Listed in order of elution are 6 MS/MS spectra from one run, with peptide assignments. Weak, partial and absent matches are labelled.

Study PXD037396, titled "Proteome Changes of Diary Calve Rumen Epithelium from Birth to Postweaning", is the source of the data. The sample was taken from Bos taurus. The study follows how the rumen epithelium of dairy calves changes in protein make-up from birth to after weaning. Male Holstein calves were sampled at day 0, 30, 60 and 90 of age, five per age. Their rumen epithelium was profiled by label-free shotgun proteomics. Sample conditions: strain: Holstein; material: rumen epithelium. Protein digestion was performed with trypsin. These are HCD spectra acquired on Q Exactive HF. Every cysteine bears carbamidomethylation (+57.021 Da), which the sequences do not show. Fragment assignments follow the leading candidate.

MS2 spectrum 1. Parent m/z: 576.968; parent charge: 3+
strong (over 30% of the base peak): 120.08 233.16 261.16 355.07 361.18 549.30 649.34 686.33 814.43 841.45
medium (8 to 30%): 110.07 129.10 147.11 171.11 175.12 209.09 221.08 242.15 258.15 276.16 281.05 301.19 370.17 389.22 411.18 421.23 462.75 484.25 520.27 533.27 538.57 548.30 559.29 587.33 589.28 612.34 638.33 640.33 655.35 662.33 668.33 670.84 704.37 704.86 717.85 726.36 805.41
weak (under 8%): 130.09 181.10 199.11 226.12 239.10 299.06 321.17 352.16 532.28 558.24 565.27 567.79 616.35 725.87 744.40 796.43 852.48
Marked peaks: 120.08: F immonium | 129.10: y1-H2O | 130.09: y1-NH3 | 147.11: y1 | 171.11: PT-CO internal | 181.10: PT-H2O internal | 199.11: PT internal | 233.16: a2 | 258.15: y2-H2O | 261.16: b2 | 276.16: y2 | 370.17: QPGS internal | 389.22: b3 | 411.18: PPTD internal | 589.28: y5 | 655.35: PGSQ[Deamidated]RK internal | 662.33: y12-NH3++ | 668.33: y6-H2O | 670.84: y12++ | 686.33: y6 | 725.87: y13-H2O++ | 726.36: y13-NH3++ | 796.43: y7-H2O | 814.43: y7
Match: FLQPGSQ[Deamidated]RKPPTDEK 0.90

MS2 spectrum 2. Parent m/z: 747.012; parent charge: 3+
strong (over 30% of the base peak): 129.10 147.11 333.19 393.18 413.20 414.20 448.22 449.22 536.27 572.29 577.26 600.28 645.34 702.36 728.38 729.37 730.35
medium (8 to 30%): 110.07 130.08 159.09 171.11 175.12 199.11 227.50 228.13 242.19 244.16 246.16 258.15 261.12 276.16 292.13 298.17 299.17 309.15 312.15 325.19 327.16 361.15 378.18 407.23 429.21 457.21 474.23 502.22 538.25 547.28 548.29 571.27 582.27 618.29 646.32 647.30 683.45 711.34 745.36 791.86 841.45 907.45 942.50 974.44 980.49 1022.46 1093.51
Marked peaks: 129.10: y1-H2O | 130.08: y1-NH3 | 147.11: y1 | 159.09: W immonium | 242.19: b2 | 258.15: y2-H2O | 276.16: y2 | 536.27: y4 | 538.25: b9++ | 600.28: b11-H2O++ | 646.32: y5-H2O | 647.30: y5-NH3 | 745.36: b6 | 907.45: y7 | 974.44: b8 | 1093.51: y9
Match: KLGEMWNN[Deamidated]TAADDKQPYEK 0.55; KLGEMWN[Deamidated]NTAADDKQPYEK 0.40

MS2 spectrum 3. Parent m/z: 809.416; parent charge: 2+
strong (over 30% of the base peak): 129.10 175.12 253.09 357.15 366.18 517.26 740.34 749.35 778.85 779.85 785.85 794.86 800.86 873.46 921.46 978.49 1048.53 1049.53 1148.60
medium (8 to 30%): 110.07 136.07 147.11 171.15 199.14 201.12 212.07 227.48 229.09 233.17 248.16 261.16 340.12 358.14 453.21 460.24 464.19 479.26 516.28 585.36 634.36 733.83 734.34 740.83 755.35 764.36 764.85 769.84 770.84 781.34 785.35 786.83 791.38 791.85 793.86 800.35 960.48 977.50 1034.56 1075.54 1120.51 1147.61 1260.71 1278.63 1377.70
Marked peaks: 129.10: y1-H2O | 136.07: Y immonium | 147.11: y1 | 212.07: b2-NH3 | 229.09: b2 | 248.16: y2 | 340.12: b3-NH3 | 357.15: b3 | 453.21: b4-NH3 | 460.24: y4 | 517.26: y5 | 921.46: y8 | 960.48: y9-H2O | 978.49: y9 | 1049.53: y10 | 1148.60: y11
Match: NNQLVAGYLQGPN[Deamidated]TK 0.95

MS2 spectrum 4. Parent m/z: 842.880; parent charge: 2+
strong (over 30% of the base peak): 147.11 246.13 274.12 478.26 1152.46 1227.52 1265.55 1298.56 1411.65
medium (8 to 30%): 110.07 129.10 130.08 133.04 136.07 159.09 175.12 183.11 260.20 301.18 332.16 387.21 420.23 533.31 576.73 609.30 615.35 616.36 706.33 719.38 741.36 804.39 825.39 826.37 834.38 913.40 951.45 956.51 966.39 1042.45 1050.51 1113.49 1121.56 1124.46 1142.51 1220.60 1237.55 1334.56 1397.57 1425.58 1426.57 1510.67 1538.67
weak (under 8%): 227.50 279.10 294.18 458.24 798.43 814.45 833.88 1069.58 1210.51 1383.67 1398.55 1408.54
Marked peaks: 129.10: y1-H2O | 130.08: y1-NH3 | 133.04: a1 | 147.11: y1 | 246.13: a2 | 260.20: y2 | 274.12: b2 | 387.21: b3 | 420.23: y3 | 458.24: b4 | 533.31: y4 | 706.33: y13++ | 719.38: y6 | 833.88: precursor-H2O++ | 834.38: precursor-NH3++ | 966.39: b9 | 1042.45: y9 | 1113.49: y10 | 1124.46: a11 | 1152.46: b11 | 1210.51: y11-NH3 | 1227.52: y11 | 1237.55: a12 | 1265.55: b12 | 1298.56: y12 | 1397.57: a13 | 1408.54: b13-NH3 | 1411.65: y13 | 1425.58: b13 | 1510.67: a14 | 1538.67: b14
Match: CLLANAEGDGELCIK + a sodium ion in place of a proton (+21.982 Da) (site open) 0.90

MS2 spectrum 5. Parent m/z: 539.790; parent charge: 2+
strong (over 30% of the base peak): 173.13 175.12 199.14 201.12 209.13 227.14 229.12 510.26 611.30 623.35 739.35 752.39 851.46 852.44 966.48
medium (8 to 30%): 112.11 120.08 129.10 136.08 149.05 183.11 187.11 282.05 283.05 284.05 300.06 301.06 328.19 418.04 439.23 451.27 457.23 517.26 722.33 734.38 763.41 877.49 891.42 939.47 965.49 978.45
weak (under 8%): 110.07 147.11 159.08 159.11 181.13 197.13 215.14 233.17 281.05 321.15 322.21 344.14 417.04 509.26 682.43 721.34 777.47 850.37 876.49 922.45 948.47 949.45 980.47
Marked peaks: 112.11: a1 | 136.08: Y immonium | 175.12: y1 | 199.14: a2 | 209.13: b2-H2O | 227.14: b2 | 322.21: b3-H2O | 451.27: y3 | 611.30: y4 | 722.33: y5-NH3 | 739.35: y5 | 852.44: y6 | 939.47: y7
Match: [Delta:H(2)C(2)]-LSIQCYLR 0.80

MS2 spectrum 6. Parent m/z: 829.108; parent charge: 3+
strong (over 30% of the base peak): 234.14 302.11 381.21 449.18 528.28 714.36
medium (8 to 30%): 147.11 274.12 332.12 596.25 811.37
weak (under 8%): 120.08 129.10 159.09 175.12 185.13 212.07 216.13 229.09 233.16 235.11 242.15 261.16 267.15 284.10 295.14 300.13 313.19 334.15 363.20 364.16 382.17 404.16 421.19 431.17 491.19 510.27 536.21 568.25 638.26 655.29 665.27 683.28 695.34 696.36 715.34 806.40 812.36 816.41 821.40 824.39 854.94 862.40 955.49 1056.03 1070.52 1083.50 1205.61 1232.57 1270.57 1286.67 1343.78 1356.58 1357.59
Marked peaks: 120.08: F immonium | 175.12: y1 | 233.16: a2 | 261.16: b2 | 854.94: y15++ | 1056.03: y19++ | 1070.52: y9
Match: IFLTTAEVIAQQVSDKHLEEGR selected as M+1 0.45